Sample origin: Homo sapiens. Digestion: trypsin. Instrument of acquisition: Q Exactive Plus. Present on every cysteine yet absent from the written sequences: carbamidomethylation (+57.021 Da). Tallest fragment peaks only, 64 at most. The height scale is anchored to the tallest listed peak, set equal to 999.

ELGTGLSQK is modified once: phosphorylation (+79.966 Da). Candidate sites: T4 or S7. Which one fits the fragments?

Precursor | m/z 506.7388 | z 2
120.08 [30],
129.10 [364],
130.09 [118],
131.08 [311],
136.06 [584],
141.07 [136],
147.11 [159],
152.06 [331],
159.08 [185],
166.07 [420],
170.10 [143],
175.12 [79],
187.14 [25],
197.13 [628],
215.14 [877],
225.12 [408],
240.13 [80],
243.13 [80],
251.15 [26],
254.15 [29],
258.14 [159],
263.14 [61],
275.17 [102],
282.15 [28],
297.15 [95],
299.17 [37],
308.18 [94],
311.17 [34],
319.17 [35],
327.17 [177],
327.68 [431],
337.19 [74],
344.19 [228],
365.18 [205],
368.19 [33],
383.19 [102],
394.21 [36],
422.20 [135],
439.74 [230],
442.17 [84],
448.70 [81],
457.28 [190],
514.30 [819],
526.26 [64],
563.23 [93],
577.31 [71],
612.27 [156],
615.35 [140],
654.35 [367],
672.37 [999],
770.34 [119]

S7 accounts for y3 at 442.17 and y5 at 612.27, which T4 cannot do. The modification is placed on S7, which gives ELGTGLS[+79.9663]QK.

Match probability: 99%
Marked peaks: y7-H3PO4 at 672.37; a2 at 215.14; y5-H3PO4 at 514.30; b2-H2O at 225.12; y1-H2O at 129.10; int(GT-CO) at 131.08; y3-H3PO4 at 344.19; int(GT) at 159.08; y1 at 147.11; y2-NH3 at 258.14; y5 at 612.27; y6-H3PO4 at 615.35; int(GT-H2O) at 141.07; y7 at 770.34; y1-NH3 at 130.09; b4-H2O at 383.19; y2 at 275.17; y6-H3PO4++ at 308.18; y3 at 442.17; b2 at 243.13; b3-H2O at 282.15